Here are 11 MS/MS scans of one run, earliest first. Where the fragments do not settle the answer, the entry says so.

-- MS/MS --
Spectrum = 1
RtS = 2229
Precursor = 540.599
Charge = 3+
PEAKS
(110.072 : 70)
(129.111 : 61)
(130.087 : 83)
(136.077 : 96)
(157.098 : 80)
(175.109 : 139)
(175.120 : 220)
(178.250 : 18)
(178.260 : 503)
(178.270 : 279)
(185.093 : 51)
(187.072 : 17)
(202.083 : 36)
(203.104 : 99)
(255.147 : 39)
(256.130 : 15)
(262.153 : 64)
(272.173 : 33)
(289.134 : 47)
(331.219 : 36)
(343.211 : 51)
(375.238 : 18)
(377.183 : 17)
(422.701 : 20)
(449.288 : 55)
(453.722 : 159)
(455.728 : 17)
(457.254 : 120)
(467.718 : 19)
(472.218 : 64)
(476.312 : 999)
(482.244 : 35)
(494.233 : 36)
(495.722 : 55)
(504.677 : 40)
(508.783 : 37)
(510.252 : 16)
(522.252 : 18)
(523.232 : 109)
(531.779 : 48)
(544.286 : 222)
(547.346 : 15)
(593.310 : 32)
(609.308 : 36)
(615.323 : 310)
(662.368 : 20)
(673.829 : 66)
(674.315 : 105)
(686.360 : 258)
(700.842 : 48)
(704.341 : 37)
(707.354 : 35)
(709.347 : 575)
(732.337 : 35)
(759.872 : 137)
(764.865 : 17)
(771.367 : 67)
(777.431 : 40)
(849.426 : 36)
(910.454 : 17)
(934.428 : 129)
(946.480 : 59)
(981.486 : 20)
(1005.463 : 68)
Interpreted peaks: y1 = 175.12, y2 = 272.17, y3 = 343.21, y4 = 457.25, y5 = 544.29, y6 = 615.32, y7 = 686.36, y8 = 849.43, y9 = 946.48, y11++ = 609.31, y12++ = 673.83, y13++ = 709.35, y14++ = 759.87, b2 = 203.10, b6 = 674.32, b7 = 771.37, b8 = 934.43, b8++ = 467.72, b9 = 1005.46, y2-NH3 = 255.15, y10-H2O++ = 522.25, y13-NH3++ = 700.84, b2-H2O = 185.09, b3-H2O = 256.13, b7-H2O++ = 377.18, b9-H2O++ = 494.23, a2 = 175.11, int(SN) = 202.08, int(AERD) = 472.22, Imm-Y = 136.08
Candidates:
  TTAERDPYAASNAPR - 99%
Mods: none
Molecular formula: C67H106N22O25
Species: Rhizobium etli
Observed mass: 1618.775 Da

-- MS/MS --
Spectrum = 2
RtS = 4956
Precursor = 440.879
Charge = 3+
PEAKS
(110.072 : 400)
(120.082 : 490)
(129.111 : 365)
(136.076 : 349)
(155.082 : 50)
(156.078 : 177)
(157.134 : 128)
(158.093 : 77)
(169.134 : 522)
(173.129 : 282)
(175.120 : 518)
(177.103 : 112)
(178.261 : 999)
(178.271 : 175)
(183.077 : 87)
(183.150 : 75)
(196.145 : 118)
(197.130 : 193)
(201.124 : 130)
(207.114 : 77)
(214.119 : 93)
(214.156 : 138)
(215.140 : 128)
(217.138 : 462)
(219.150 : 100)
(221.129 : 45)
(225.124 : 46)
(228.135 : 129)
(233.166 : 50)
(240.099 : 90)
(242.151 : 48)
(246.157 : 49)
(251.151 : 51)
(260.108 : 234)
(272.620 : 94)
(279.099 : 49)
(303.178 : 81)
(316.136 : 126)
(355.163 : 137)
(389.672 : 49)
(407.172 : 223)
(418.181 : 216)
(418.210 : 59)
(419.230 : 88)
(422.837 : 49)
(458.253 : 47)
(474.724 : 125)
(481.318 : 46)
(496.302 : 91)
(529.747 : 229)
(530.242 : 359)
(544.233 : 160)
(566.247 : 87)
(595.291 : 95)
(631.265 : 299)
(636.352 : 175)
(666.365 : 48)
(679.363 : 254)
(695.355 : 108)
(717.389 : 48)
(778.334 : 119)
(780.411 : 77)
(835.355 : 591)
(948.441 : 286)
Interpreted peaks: none made
Candidates: unknown
Observed mass: 1319.615 Da

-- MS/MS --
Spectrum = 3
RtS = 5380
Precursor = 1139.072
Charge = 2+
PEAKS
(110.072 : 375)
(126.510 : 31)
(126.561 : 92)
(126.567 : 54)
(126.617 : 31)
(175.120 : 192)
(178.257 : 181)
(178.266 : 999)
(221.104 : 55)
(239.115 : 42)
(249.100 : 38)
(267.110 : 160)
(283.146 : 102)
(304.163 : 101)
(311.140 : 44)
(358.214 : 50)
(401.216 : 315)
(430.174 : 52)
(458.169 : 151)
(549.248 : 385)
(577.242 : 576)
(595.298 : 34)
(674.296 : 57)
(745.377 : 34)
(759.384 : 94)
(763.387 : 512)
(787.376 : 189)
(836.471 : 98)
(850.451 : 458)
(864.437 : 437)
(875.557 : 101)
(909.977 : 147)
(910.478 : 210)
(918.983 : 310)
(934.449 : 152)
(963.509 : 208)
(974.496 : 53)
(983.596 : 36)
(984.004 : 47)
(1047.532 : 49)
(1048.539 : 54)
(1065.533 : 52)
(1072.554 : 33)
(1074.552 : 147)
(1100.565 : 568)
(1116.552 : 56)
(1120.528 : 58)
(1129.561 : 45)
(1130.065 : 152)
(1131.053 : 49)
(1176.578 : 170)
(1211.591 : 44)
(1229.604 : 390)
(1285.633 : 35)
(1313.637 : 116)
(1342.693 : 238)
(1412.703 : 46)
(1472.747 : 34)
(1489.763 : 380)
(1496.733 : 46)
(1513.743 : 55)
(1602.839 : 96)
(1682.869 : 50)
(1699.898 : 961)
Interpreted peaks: y1 = 175.12, y2 = 304.16, y3 = 401.22, y5 = 595.30, y7 = 763.39, y8 = 864.44, y9 = 963.51, y10 = 1100.57, y11 = 1229.60, y12 = 1342.69, y13 = 1489.76, y13++ = 745.38, y14 = 1602.84, y15 = 1699.90, y15++ = 850.45, y16++ = 918.98, b2 = 311.14, b4 = 577.24, b5 = 674.30, b6 = 787.38, b7 = 934.45, b8 = 1047.53, b9 = 1176.58, b10 = 1313.64, b11 = 1412.70, b12 = 1513.74, y11-H2O = 1211.59, y15-NH3 = 1682.87, y16-H2O++ = 909.98, y16-NH3++ = 910.48, y17-H2O++ = 974.50, a2 = 283.15, a4 = 549.25, a6 = 759.38, a10 = 1285.63, precursor-H2O++ = 1129.56, precursor-NH3++ = 1130.07, int(EH-CO) = 239.12, int(EH-H2O) = 249.10, int(EH) = 267.11, int(PIF) = 358.21, int(YEH) = 430.17, Imm-H = 110.07, b8 iso1 = 1048.54
Candidates:
  FYEHPIFLEHVTPAGHPER isolated at M+1 - 99%
Mods: none
Molecular formula: C107H150N28O28
Species: Rhizobium etli
Observed mass: 2276.129 Da (M+1 peak)

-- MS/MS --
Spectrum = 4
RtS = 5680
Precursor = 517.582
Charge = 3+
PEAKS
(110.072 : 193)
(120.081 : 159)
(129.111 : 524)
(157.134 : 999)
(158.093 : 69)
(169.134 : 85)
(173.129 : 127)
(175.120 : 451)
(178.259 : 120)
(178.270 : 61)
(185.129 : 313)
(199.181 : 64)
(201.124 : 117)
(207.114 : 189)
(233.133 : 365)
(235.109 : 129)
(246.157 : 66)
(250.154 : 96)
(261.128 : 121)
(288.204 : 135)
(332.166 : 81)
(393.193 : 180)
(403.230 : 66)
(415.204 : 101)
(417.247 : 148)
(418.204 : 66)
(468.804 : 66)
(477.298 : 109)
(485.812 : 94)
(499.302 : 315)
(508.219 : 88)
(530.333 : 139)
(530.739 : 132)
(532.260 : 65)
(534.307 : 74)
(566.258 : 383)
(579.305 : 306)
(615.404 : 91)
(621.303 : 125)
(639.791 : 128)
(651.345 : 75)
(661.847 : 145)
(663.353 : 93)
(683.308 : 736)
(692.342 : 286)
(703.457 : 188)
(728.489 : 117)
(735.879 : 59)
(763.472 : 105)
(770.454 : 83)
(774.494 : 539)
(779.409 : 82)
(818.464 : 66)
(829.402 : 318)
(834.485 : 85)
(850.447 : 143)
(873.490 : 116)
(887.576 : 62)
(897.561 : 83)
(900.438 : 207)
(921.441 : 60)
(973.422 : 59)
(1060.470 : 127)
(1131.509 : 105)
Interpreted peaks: y1 = 175.12, y3 = 393.19, y4 = 508.22, y5 = 621.30, y6 = 692.34, y7 = 829.40, y7++ = 415.20, y8 = 900.44, y9 = 1060.47, y9++ = 530.74, y10 = 1131.51, y10++ = 566.26, y11++ = 639.79, y12++ = 683.31, b2 = 185.13, y1-NH3 = 158.09, a2 = 157.13, int(IS-CO) = 173.13, int(IS) = 201.12, int(SF-CO) = 207.11, int(SF) = 235.11, Imm-H = 110.07, Imm-F = 120.08
Candidates:
  AISFAC(cam)AHAIDMSR isolated at M+1 - 99%
Mods: carbamidomethylation on C6
Molecular formula: C65H104N20O20S2
Species: Rhizobium etli
Observed mass: 1549.724 Da (M+1 peak)

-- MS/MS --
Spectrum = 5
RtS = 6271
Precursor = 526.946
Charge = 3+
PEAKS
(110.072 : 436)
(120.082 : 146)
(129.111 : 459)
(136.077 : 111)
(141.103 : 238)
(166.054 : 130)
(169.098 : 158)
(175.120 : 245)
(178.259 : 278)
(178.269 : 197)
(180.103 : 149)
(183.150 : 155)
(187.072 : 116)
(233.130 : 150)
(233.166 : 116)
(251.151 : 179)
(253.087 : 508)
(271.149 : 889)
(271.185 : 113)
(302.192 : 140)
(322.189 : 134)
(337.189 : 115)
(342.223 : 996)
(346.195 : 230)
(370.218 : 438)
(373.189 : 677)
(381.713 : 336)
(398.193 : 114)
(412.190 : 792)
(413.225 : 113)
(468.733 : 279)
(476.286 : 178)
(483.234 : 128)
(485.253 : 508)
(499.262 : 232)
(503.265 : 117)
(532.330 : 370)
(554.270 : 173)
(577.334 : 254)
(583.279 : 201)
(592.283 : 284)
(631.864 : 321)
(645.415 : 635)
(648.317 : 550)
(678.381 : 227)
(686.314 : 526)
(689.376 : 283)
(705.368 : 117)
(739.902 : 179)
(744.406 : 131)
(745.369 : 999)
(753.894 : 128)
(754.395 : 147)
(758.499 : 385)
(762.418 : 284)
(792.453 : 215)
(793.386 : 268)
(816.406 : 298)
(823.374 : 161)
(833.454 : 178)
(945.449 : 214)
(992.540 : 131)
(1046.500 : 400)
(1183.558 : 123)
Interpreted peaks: y1 = 175.12, y2 = 322.19, y3 = 485.25, y4 = 648.32, y5 = 745.37, y5++ = 373.19, y6 = 816.41, y7 = 945.45, y8 = 1046.50, y9 = 1183.56, y9++ = 592.28, y11++ = 705.37, y12++ = 753.89, b2 = 169.10, b5 = 532.33, b7 = 762.42, b7++ = 381.71, b8 = 833.45, y9-H2O++ = 583.28, b7-H2O = 744.41, a2 = 141.10, Imm-H = 110.07, Imm-F = 120.08, Imm-Y = 136.08, y12++ iso1 = 754.40
Candidates:
  APILHTEAPYYFR isolated at M+1 - 99%
Mods: none
Molecular formula: C76H108N18O19
Species: Rhizobium etli
Observed mass: 1577.816 Da (M+1 peak)

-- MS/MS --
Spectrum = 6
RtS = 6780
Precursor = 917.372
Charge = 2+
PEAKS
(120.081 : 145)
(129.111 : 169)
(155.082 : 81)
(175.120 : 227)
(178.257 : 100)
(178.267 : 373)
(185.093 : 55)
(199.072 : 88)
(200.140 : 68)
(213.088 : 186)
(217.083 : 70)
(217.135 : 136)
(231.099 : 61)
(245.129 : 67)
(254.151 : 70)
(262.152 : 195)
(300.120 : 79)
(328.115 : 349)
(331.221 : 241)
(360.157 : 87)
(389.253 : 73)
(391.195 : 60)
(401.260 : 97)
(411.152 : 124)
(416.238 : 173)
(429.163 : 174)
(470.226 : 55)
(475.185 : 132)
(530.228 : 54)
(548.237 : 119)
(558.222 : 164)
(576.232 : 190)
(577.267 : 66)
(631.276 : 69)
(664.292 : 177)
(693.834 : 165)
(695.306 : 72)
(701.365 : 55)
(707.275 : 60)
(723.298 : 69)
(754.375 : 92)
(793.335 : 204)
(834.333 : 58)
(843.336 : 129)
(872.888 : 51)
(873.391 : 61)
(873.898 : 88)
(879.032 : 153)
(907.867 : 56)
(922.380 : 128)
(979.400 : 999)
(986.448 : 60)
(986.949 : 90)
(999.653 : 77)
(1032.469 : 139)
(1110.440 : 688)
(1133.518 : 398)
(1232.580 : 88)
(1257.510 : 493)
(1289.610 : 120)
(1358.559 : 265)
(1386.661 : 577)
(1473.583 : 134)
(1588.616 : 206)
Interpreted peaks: y1 = 175.12, y2 = 262.15, y3 = 391.20, y6 = 664.29, y7 = 793.34, y8 = 922.38, y9 = 979.40, y10 = 1110.44, y11 = 1257.51, y12 = 1358.56, y13 = 1473.58, y14 = 1588.62, y15++ = 843.34, b2 = 245.13, b3 = 360.16, b4 = 475.19, b5 = 576.23, b6 = 723.30, y15-H2O++ = 834.33, b5-H2O = 558.22, a2 = 217.14, a5 = 548.24, a6 = 695.31, precursor-H2O++ = 907.87, int(PD-CO) = 185.09, int(DT-H2O) = 199.07, int(PD) = 213.09, int(DT) = 217.08, int(PDD) = 328.12, int(PDDT) = 429.16, int(PDDTFM) = 707.28, Imm-F = 120.08
Candidates:
  FPDDTFMGEESGEESR isolated at M+1 - 99%
Mods: none
Molecular formula: C76H109N19O32S
Species: Rhizobium etli
Observed mass: 1832.729 Da (M+1 peak)

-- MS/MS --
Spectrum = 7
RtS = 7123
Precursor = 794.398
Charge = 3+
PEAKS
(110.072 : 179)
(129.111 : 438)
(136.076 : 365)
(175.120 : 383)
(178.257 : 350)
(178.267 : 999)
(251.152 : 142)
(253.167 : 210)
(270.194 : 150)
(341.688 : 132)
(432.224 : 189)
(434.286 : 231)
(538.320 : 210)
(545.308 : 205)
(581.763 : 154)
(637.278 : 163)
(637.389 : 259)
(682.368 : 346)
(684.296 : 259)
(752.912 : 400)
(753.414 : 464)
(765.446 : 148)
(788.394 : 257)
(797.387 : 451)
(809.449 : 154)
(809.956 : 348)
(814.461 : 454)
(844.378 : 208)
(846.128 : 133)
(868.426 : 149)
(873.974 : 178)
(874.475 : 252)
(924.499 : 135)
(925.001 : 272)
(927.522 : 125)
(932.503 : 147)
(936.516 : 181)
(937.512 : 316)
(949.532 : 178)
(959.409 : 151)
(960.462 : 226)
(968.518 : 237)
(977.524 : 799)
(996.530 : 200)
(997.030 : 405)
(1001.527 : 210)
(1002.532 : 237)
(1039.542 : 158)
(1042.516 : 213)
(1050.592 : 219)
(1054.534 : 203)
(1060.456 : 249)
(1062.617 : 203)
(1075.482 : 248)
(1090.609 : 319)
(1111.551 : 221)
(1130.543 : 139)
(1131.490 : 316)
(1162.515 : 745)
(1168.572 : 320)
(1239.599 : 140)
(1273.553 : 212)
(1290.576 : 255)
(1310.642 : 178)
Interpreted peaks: y1 = 175.12, y3 = 432.22, y4 = 545.31, y5 = 682.37, y5++ = 341.69, y6 = 797.39, y7 = 960.46, y8 = 1075.48, y9 = 1162.52, y9++ = 581.76, y10 = 1290.58, b2 = 270.19, b8 = 814.46, b9 = 977.52, b10 = 1090.61, y10-NH3 = 1273.55, y10-NH3++ = 637.28, b2-NH3 = 253.17, a9 = 949.53, a10 = 1062.62, precursor-NH3+++ = 788.39, Imm-H = 110.07, Imm-Y = 136.08
Candidates:
  IRPSVFGGYLQSDYDHLQER isolated at M+1 - 99%
Mods: none
Molecular formula: C106H158N30O33
Species: Rhizobium etli
Observed mass: 2380.172 Da (M+1 peak)

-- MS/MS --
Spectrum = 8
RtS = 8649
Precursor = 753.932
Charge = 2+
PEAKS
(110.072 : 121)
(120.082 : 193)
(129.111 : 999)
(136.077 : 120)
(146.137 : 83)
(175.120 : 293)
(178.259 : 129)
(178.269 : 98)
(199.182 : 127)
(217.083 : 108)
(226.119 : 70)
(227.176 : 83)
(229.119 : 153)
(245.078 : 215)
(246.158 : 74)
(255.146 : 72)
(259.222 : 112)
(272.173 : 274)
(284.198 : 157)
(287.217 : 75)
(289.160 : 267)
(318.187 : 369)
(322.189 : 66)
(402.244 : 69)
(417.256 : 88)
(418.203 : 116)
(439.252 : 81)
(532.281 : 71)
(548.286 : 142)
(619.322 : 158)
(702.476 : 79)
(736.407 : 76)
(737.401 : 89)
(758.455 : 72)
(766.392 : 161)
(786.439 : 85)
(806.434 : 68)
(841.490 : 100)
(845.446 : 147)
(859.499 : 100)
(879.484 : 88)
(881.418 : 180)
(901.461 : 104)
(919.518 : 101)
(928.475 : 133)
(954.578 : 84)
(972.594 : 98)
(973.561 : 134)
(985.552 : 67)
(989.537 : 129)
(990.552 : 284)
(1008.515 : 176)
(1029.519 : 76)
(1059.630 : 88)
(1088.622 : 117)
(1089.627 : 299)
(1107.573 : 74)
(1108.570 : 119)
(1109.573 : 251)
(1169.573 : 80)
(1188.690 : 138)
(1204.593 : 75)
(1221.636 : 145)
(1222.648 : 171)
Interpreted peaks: none made
Candidates: no reliable match
Observed mass: 1505.849 Da

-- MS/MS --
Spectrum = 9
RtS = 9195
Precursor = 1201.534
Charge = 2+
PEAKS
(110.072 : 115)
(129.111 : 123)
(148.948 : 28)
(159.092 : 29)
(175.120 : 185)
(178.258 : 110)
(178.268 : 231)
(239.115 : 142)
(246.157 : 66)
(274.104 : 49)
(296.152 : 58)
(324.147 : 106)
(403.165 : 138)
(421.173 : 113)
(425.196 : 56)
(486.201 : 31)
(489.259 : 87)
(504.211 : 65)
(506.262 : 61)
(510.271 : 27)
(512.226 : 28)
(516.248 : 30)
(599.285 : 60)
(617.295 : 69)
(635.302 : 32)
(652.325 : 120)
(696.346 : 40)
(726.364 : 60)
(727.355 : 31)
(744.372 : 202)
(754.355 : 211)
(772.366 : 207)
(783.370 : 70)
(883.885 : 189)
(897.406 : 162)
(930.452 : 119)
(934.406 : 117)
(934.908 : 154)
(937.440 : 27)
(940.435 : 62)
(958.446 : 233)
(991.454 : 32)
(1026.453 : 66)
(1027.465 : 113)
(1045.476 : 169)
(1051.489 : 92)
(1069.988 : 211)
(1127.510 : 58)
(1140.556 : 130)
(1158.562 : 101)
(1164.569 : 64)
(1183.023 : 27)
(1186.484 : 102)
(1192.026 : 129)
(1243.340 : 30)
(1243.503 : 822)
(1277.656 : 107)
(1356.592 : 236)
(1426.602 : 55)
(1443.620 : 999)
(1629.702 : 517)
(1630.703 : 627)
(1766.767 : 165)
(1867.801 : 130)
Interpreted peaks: y1 = 175.12, y2 = 246.16, y4 = 489.26, y5 = 652.33, y6 = 783.37, y7 = 897.41, y8 = 1026.45, y9 = 1186.48, y10 = 1243.50, y11 = 1356.59, y12 = 1443.62, y13 = 1629.70, y14 = 1766.77, y14++ = 883.89, y15 = 1867.80, y15++ = 934.41, y18++ = 1069.99, y19++ = 1127.51, b4 = 421.17, b6 = 635.30, b7 = 772.37, b8 = 958.45, b9 = 1045.48, b10 = 1158.56, y12-NH3 = 1426.60, b4-H2O = 403.17, b5-H2O = 516.25, b6-H2O = 617.30, b7-H2O = 754.36, b8-H2O = 940.44, b9-H2O = 1027.47, b10-H2O = 1140.56, b11-H2O++ = 599.29, a7 = 744.37, a8 = 930.45, precursor-H2O++ = 1192.03, int(TH) = 239.12, int(DGT) = 274.10, int(HW-CO) = 296.15, int(HW) = 324.15, int(THW) = 425.20, int(THWS) = 512.23, Imm-H = 110.07, Imm-W = 159.09, y15++ iso1 = 934.91, y13 iso1 = 1630.70
Candidates:
  FDGTITHWSIGC(cam)ENMYGWAR isolated at M+1 - 99%
Mods: carbamidomethylation on C12
Molecular formula: C107H149N29O31S2
Species: Rhizobium etli
Observed mass: 2401.053 Da (M+1 peak)

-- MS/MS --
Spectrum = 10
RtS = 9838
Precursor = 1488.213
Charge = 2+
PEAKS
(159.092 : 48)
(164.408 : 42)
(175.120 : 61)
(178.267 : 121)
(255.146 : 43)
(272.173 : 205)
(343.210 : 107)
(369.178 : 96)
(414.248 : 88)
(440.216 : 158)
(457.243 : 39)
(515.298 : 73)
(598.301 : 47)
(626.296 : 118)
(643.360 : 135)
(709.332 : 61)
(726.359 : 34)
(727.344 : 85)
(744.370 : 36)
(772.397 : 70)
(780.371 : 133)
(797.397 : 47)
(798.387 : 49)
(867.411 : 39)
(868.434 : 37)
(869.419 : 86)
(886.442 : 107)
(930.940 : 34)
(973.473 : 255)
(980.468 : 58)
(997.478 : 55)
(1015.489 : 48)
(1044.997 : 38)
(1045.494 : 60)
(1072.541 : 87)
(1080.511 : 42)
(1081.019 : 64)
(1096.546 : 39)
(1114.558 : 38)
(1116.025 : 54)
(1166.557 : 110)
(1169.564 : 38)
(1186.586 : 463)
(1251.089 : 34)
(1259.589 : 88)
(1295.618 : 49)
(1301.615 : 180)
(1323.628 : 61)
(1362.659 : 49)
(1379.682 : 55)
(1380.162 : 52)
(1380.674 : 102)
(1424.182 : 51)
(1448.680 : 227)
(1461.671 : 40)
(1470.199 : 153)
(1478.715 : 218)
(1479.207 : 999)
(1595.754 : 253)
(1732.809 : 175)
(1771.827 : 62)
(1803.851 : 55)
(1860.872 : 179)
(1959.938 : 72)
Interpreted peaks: y1 = 175.12, y2 = 272.17, y3 = 343.21, y4 = 414.25, y5 = 515.30, y6 = 643.36, y7 = 772.40, y9 = 973.47, y10 = 1072.54, y11 = 1186.59, y12 = 1301.62, y13 = 1448.68, y14 = 1595.75, y14++ = 798.39, y15 = 1732.81, y16 = 1803.85, y17 = 1860.87, y17++ = 930.94, y18 = 1959.94, y18++ = 980.47, y20++ = 1080.51, y21++ = 1116.03, y23++ = 1259.59, y25++ = 1323.63, y26++ = 1380.16, b5 = 457.24, b7 = 744.37, b9 = 886.44, b10 = 1015.49, b11 = 1114.56, b14 = 1379.68, b20++ = 1045.00, y2-NH3 = 255.15, y11-NH3 = 1169.56, y23-NH3++ = 1251.09, b4-NH3 = 369.18, b5-NH3 = 440.22, b6-NH3 = 626.30, b7-H2O = 726.36, b7-NH3 = 727.34, b8-H2O = 797.40, b9-H2O = 868.43, b9-NH3 = 869.42, b10-H2O = 997.48, b11-H2O = 1096.55, b14-NH3 = 1362.66, b17-NH3 = 1771.83, precursor-H2O++ = 1478.72, precursor-NH3++ = 1479.21, Imm-W = 159.09, b20++ iso1 = 1045.49, y20++ iso1 = 1081.02, y26++ iso1 = 1380.67
Candidates:
  QSLGAWTAAEVGAHFFDNVSNEQTAAPR isolated at M+1 - 99%
Mods: none
Molecular formula: C130H192N38O43
Species: Rhizobium etli
Observed mass: 2974.411 Da (M+1 peak)

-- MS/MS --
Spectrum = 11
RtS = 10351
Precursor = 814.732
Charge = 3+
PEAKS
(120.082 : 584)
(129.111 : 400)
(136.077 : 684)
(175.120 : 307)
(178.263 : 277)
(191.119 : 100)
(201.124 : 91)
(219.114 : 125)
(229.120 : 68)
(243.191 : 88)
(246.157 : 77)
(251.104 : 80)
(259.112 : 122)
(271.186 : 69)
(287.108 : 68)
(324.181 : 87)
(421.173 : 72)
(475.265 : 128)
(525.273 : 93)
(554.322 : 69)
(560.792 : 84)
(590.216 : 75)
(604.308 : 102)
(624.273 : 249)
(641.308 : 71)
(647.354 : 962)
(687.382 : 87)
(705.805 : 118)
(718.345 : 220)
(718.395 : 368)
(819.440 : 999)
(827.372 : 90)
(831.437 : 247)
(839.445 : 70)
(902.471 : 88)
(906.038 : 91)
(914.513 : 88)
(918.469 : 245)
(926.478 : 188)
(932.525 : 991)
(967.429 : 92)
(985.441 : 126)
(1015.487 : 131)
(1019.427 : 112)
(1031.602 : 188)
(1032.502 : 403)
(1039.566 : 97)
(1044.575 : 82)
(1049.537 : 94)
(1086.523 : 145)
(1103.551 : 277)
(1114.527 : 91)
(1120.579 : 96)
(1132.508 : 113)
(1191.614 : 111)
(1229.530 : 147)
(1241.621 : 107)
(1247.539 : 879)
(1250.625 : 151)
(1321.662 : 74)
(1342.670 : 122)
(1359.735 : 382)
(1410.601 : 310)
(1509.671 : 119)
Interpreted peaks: y1 = 175.12, y3++ = 219.11, y5 = 647.35, y5++ = 324.18, y6 = 718.40, y7 = 819.44, y8 = 932.53, y9 = 1031.60, b2 = 229.12, b6 = 641.31, b8 = 827.37, b10 = 985.44, b11 = 1132.51, b12 = 1247.54, b12++ = 624.27, b13 = 1410.60, b13++ = 705.81, b14 = 1509.67, y8-H2O = 914.51, b10-H2O = 967.43, b12-H2O = 1229.53, a2 = 201.12, int(DTGF) = 421.17, Imm-F = 120.08, Imm-Y = 136.08
Candidates:
  EVFGHAADTGFDYVLTAPLFDR isolated at M+1 - 99%
Mods: none
Molecular formula: C113H161N27O34
Species: Rhizobium etli
Observed mass: 2441.174 Da (M+1 peak)

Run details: The sample was prepared from Rhizobium etli CFN 42. Recorded for this sample: strain: CFN42; material: bacteroids from root nodules; setting: symbiosis with Phaseolus vulgaris; time: 18 days post-inoculation. Cleavage enzyme: trypsin. Fragment spectra were generated by HCD and measured on LTQ.